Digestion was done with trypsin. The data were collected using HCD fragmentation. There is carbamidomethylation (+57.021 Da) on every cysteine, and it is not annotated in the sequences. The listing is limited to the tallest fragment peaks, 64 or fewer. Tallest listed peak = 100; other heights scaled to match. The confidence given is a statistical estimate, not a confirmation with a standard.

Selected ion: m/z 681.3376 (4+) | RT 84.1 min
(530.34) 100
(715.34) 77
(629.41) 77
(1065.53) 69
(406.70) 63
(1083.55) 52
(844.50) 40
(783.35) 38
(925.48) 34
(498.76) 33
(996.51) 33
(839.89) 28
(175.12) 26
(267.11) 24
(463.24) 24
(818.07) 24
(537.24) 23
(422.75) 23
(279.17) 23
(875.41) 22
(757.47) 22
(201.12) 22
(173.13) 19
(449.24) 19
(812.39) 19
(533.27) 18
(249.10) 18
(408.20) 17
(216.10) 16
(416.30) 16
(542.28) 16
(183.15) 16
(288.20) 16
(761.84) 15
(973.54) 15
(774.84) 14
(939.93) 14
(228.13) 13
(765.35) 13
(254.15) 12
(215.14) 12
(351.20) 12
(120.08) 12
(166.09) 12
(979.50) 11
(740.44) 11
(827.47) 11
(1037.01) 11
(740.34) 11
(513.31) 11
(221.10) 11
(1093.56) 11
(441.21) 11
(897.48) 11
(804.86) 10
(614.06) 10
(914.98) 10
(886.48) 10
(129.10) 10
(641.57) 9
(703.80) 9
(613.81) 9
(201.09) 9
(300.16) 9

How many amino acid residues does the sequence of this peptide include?
Residue count: 23.

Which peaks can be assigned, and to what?
175.12 -> y1, 288.20 -> y2, 416.30 -> y3, 530.34 -> y4, 629.41 -> y5, 757.47 -> y6, 844.50 -> y7, 422.75 -> y7++, 973.54 -> y8, 914.98 -> y16++, 979.50 -> y17++, 1037.01 -> y18++, 1093.56 -> y19++, 818.07 -> y21+++, 613.81 -> y21++++, 408.20 -> b3, 537.24 -> b4, 765.35 -> b6, 783.35 -> b13++, 839.89 -> b14++, 875.41 -> b15++, 939.93 -> b16++, 812.39 -> b21+++, 513.31 -> y4-NH3, 740.44 -> y6-NH3, 827.47 -> y7-NH3, 774.84 -> b13-NH3++, 201.09 -> EA internal, 216.10 -> SQ internal, 228.13 -> QV internal, 249.10 -> HE-H2O internal, 267.11 -> HE internal, 300.16 -> ADI internal, 614.06 -> y21++++ isotope

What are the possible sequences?
[Carbamyl]-VQHELDEAEERADIAESQVNKLR, confident, 99%